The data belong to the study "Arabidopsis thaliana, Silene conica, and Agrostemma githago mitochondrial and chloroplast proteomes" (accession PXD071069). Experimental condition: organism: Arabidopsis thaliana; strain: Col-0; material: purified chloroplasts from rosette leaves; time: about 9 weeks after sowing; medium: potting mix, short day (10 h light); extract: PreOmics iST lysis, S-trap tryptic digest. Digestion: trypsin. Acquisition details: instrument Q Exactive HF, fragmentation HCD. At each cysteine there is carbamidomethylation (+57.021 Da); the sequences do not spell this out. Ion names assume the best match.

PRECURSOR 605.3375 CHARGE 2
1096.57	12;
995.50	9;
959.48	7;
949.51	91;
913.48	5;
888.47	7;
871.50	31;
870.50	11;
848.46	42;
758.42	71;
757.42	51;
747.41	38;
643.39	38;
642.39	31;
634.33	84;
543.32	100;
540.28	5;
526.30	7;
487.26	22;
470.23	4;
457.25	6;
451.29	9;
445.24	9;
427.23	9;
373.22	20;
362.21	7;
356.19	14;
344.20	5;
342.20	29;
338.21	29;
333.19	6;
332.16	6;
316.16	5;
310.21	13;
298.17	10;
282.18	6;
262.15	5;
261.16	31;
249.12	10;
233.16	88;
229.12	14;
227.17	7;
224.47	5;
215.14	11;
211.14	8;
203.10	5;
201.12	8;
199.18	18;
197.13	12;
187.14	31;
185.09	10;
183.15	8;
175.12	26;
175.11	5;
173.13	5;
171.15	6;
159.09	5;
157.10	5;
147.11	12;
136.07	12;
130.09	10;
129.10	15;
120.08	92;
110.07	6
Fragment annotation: 120.08 F immonium, 175.11 internal TT-CO, 175.12 y1, 185.09 internal TT-H2O, 187.14 internal TI-CO, 197.13 internal TI-H2O, 203.10 internal TT, 215.14 internal TI, 233.16 a2, 249.12 internal FT, 261.16 b2, 344.20 b3-H2O, 356.19 y3-NH3, 362.21 b3, 373.22 y3, 445.24 b4-H2O, 470.23 y4-NH3, 487.26 y4, 634.33 y5, 747.41 y6, 848.46 y7, 949.51 y8, 1096.57 y9
Putative peptide: LFTTIFNPTR
Confidence in the match: 99%
Alternative assignments: none
PTMs: none
Precursor error: +4.2 ppm
Share of listed intensity explained: 51%
Bond coverage: 8 of 9
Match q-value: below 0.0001
Measured neutral mass: 1208.660 Da
Order not shown by the fragments: P8-T9